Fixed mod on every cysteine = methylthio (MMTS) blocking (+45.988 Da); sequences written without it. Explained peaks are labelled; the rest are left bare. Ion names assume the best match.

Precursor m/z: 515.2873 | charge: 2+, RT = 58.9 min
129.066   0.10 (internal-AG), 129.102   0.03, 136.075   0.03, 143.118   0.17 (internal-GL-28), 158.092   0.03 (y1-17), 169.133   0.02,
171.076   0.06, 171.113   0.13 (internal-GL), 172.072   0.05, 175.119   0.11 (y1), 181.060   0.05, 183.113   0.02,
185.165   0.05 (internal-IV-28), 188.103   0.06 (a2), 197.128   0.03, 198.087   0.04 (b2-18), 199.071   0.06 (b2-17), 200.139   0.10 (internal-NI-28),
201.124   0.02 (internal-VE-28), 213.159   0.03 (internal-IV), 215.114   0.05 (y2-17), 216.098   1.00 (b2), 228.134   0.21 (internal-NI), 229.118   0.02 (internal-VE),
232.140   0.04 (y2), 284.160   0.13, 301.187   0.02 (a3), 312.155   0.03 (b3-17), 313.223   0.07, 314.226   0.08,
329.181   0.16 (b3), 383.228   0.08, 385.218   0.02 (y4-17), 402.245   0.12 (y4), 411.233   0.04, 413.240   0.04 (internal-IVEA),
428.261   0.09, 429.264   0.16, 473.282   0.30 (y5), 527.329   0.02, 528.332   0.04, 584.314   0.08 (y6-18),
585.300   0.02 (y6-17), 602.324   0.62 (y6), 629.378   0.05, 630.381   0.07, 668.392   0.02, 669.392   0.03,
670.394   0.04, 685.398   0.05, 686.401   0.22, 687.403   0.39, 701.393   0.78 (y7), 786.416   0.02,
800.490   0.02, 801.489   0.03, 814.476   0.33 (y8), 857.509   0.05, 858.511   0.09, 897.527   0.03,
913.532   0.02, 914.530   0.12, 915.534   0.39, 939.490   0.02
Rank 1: TNIVEAGLGR
Probability correct: 0.99
Other candidates: -
PTMs: none; Molecular formula: C43H76N14O15; From protein: Ribonuclease (AXG93_1027s1120, A0A176W327); Position in protein: 927-936; Organism: Marchantia polymorpha; Specificity: one end was not made by the enzyme; Residues the ladder does not order: T1-N2, G7-L8

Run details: Sampled organism(s): Marchantia polymorpha. Cleavage enzyme: trypsin. Setup: Orbitrap Exploris 480, HCD.